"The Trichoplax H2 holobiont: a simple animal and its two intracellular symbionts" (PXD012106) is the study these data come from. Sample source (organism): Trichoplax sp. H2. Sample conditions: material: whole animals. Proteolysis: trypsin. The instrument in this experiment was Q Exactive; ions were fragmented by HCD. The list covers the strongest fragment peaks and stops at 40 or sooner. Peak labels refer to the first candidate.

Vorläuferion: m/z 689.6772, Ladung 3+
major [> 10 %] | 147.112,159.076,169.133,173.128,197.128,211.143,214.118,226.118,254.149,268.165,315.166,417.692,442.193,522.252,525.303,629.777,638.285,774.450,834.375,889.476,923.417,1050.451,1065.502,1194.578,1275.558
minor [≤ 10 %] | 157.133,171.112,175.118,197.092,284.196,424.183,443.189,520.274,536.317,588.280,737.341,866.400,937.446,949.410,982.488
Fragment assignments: y1 +K at 147.112, y5 at 520.274, y8 +PGC[+57.0215] at 834.375, y8²⁺ at 417.692, y9 +D at 949.410, y10 +T at 1050.451, y12 +PQ at 1275.558, y12²⁺ at 638.285, b2 +VN at 214.118, b3 +T at 315.166, b5 +PL at 525.303, y12-NH3²⁺ at 629.777, b2-NH3 at 197.092, b8-H2O at 774.450, internal TG at 159.076, internal PV-CO at 169.133, internal VA at 171.112, internal PV at 197.128, internal PL at 211.143, internal PQ at 226.118, internal PVA at 268.165, internal PQTD at 442.193
Candidate sequences:
1) VNTPLPVAPQTDPGC[+57.0215]STGQK [90%]
PTMs: carbamidomethylation on C15
Molecular formula: C87H143N25O31S
Theoretical neutral mass: 2066.0103 Da
Error: -0.2 ppm
Matched intensity: 73%
Bond coverage: 9 of 19
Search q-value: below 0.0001
Source protein: MAM domain-containing protein (TRIADDRAFT_59475, B3S5U1)
Order not shown by the fragments: V1-N2, P4-L5, P6-A8, P9-Q10, P13-C15, S16-Q19